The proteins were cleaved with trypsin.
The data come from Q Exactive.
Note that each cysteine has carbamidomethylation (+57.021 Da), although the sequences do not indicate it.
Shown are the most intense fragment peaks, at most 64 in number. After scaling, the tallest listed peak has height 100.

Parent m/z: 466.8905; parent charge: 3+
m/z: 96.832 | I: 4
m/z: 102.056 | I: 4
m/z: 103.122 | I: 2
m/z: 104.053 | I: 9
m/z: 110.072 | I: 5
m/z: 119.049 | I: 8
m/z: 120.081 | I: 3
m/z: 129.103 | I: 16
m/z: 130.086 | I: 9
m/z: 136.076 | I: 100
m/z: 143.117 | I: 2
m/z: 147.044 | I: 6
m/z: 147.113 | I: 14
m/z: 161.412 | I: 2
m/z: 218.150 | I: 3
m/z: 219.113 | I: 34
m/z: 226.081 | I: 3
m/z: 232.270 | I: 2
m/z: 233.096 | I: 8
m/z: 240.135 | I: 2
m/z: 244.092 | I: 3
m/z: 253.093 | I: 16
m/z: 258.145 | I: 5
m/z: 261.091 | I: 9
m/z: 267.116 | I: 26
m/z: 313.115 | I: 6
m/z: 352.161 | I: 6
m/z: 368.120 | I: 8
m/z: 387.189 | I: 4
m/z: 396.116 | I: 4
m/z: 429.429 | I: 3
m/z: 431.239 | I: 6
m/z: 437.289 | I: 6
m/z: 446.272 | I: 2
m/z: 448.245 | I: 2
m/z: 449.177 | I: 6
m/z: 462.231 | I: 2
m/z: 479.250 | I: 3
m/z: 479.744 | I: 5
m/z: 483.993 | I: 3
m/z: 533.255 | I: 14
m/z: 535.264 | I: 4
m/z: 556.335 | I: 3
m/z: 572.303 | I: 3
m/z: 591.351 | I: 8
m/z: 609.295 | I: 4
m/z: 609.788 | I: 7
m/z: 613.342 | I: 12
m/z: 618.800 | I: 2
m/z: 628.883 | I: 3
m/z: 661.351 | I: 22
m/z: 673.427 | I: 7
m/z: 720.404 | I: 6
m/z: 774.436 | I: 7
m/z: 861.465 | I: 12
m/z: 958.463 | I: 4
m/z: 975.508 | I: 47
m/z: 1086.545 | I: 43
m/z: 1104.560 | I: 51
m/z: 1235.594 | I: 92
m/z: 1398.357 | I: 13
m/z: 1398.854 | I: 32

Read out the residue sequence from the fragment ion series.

With a charge of 3+, the precursor at m/z 466.8905 amounts to 1397.650 Da as a neutral molecule.

y ladder from the C-terminus, baseline water + proton = 19.018:
y1 147.113: +128.095 = K
y? 533.255: +386.142 = an unresolved gap
y? 661.351: +128.096 = K
y? 774.436: +113.085 = L/I
y? 861.465: +87.029 = S
y? 975.508: +114.043 = N
y? 1104.560: +129.052 = E
y? 1235.594: +131.034 = M
Subtracting the last y ion from MH+: 163.06 = Y

Putting the steps together: YMENSLK(386.142 Da)K. This is not a full sequence. L is written for L/I.

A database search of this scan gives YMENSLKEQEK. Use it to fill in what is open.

The gap of 386.142 is EQE, calculated 386.144.
Peptide mass: 1397.650 Da (calculated).

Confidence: 99%
Ion assignments:
mz,ion
102.056,imm. E
104.053,imm. M
129.103,y1-H2O
130.086,y1-NH3
136.076,imm. Y
147.113,y1
226.081,int. EN-H2O
233.096,int. ME-CO
244.092,int. EN
258.145,y2-H2O
261.091,int. ME
267.116,a2
387.189,y3-NH3
431.239,y7^2+
479.250,y8-H2O^2+
479.744,y8-NH3^2+
533.255,y4
609.295,y10-H2O^2+
609.788,y10-NH3^2+
661.351,y5
774.436,y6
861.465,y7
975.508,y8
1086.545,y9-H2O
1104.560,y9
1235.594,y10